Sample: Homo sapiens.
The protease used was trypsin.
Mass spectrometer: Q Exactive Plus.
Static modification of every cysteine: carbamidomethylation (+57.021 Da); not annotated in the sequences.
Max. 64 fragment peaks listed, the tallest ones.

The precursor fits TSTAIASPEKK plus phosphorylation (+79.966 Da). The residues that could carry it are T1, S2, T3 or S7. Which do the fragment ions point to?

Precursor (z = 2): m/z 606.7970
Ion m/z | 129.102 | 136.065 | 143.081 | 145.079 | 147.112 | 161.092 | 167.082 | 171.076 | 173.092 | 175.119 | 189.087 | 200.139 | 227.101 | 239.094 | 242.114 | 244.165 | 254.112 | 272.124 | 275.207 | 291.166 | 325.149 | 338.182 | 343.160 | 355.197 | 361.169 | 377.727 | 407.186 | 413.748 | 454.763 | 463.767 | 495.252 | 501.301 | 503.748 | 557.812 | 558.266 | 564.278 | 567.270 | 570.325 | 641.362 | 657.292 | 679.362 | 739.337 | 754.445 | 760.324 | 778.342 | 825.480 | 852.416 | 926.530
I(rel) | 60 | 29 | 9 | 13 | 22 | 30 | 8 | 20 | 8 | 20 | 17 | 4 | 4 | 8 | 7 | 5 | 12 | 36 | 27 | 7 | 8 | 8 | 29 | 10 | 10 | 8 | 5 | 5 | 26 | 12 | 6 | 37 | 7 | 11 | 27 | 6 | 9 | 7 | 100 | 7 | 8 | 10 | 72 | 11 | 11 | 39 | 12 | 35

Ion evidence (b4 at 361.169, y6 at 739.337 and y7 at 852.416) fits S7, not T3. A fit to b2 at 189.087, y6 at 739.337 and y7 at 852.416 is obtained with S7 and not with S2. The site that agrees with b2 at 189.087, y6 at 739.337 and y7 at 852.416 is S7 and not T1. With the modification at S7, the peptide reads TSTAIAS[Phospho]PEKK.

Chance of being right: 99%
Assignments:
129.102 → y1-H2O
147.112 → y1
161.092 → a2
171.076 → b2-H2O
173.092 → internal TA
189.087 → b2
227.101 → internal PE
272.124 → b3-H2O
275.207 → y2
343.160 → b4-H2O
355.197 → internal PEK
361.169 → b4
377.727 → y7-H3PO4++
463.767 → y9-H3PO4++
501.301 → y4
503.748 → y9-H2O++
557.812 → parent-H3PO4++
570.325 → y5-H3PO4
641.362 → y6-H3PO4
739.337 → y6
754.445 → y7-H3PO4
825.480 → y8-H3PO4
852.416 → y7
926.530 → y9-H3PO4